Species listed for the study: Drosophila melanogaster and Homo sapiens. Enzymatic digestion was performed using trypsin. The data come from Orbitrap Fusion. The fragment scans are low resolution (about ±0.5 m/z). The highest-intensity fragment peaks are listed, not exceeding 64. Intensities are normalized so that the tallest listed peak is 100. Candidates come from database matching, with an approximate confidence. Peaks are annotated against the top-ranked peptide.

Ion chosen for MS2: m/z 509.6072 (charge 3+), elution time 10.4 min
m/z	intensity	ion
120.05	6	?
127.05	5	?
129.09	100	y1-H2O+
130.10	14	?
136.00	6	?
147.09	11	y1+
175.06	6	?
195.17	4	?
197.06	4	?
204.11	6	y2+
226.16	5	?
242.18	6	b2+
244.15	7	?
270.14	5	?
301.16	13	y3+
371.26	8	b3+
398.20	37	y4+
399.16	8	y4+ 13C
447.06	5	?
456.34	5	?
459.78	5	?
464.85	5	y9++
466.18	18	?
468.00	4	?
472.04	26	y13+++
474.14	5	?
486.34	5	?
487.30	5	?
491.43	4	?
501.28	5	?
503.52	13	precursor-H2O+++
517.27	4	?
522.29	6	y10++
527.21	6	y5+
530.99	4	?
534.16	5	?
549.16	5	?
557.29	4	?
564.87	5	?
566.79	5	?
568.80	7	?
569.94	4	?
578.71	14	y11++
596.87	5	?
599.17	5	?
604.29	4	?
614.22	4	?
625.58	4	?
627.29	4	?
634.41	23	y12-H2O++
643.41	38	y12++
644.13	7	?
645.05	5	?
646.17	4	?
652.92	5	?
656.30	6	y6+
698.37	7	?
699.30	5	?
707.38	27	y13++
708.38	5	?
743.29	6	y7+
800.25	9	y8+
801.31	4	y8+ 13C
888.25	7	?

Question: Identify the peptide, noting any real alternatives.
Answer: IKELDKGSEEPPGK (99%)

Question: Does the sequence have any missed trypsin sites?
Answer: The enzyme failed to cut after K2 and K6, giving a count of 2.